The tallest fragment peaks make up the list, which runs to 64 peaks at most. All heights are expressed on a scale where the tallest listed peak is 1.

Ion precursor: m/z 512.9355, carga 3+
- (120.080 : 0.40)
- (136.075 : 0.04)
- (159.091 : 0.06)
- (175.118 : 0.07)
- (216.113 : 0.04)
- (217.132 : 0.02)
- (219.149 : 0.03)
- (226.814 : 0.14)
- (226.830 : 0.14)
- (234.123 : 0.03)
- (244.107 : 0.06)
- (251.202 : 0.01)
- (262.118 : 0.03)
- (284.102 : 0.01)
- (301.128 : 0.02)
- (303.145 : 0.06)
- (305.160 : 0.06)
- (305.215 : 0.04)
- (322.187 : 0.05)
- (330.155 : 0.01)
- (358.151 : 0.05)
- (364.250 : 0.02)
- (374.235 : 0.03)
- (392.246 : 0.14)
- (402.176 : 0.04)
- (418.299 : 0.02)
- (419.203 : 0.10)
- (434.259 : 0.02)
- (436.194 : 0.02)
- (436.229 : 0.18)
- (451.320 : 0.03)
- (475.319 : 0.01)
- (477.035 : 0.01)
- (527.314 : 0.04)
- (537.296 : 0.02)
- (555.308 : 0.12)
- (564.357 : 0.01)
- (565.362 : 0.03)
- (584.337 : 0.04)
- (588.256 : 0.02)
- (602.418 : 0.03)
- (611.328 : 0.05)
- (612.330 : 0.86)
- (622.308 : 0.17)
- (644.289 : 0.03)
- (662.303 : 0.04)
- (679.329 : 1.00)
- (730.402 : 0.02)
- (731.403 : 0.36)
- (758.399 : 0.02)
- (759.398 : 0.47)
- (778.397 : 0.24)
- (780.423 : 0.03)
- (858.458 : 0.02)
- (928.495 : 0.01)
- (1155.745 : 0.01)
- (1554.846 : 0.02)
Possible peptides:
  (tmtpro)-SYGFVGWNFR (confidence 99%)
Modifications: a TMTpro tag on the N-terminus
Molecular formula: C68[13C]7H102N16[15N]2O17
Calculated monoisotopic mass: 1535.7846 Da
Precursor mass error: +0.1 ppm
Share of listed intensity explained: 85%
Bond coverage: 9 of 9
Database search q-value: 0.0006
Protein match: ABC-type Dipeptide transport protein, periplasmic (dppA, Q6MQU9)
Protein positions: 285-294
Precursor neutral mass: 1535.785 Da
Order not fixed by the main ion series: none
Fragment assignments: y1 = 175.118 | y2 = 322.187 | y3 = 436.229 | y4 = 622.308 | y5 = 679.329 | y6 = 778.397 | b1 = 392.246 | b2 = 555.308 | b3 = 612.330 | b4 = 759.398 | b5 = 858.458 | y2-NH3 = 305.160 | y3-NH3 = 419.203 | y4-NH3²⁺ = 303.145 | y5-NH3 = 662.303 | b2-H2O = 537.296 | a1 = 364.250 | a2 = 527.314 | a3 = 584.337 | a4 = 731.403 | int. GW-CO = 216.113 | int. NF-CO = 234.123 | int. GW = 244.107 | int. NF = 262.118 | int. WN = 301.128 | int. GWN = 358.151 | immonium F = 120.080 | immonium Y = 136.075 | immonium W = 159.091 | intact tag = 305.215

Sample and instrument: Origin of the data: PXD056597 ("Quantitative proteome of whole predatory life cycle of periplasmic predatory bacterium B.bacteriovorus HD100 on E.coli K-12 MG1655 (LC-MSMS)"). The sample is from Bdellovibrio bacteriovorus HD100. Sample conditions: strain: HD100 and K-12 MG1655; material: cell pellet; genotype: wild type; medium: Ca/HEPES buffer. The proteins had been digested by trypsin. The spectra were recorded on Orbitrap Fusion Lumos.